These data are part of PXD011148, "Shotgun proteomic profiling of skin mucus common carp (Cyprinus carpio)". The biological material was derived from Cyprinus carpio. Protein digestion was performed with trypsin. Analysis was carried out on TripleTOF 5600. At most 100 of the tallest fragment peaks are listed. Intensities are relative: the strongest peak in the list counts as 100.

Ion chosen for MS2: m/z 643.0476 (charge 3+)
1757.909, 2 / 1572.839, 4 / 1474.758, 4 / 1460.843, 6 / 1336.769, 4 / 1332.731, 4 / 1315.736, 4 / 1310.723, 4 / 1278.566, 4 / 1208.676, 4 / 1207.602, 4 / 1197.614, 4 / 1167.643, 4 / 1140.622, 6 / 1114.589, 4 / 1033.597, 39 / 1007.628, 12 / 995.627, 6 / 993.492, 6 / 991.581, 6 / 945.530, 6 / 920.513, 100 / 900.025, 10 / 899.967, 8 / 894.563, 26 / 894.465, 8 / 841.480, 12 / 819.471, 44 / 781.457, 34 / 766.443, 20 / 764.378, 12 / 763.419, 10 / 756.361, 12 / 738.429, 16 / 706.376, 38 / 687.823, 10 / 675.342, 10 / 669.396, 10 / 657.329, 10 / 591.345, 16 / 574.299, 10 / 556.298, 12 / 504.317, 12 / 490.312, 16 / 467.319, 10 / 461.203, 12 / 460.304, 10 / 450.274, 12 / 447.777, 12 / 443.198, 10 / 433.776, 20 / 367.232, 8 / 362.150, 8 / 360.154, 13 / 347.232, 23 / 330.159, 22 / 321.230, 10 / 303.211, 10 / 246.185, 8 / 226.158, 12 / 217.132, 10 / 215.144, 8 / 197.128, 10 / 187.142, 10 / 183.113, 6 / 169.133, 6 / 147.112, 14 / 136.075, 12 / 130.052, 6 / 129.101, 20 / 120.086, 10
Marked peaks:
* 920.513 = y8
* 819.471 = y7
* 1033.597 = y9
* 706.376 = y6
* 781.457 = b7
* 347.232 = y3
* 129.101 = y1-H2O
* 591.345 = y5
* 147.112 = y1
* 1007.628 = b9
* 461.203 = TLDM internal
* 226.158 = b2
* 450.274 = b4-NH3
* 504.317 = b9++
* 841.480 = b15++
* 447.777 = b8++
* 460.304 = y4
* 321.230 = b3-H2O
* 900.025 = y16++
* 246.185 = y2
* 1460.843 = y13
* 1315.736 = y12-NH3
* 1332.731 = y12
* 1336.769 = b12
Peptide candidates:
1. KPLQKGEILTLDMLTVK | near certain, 99%
Chemical formula: C87H155N21O25S; Calculated mass: 1926.1224 Da; Precursor error: -0.7 ppm; Bonds covered: 14 of 16; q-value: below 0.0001; Measured neutral mass: 1926.121 Da; Stretches of unproven order: L3-Q4, G6-E7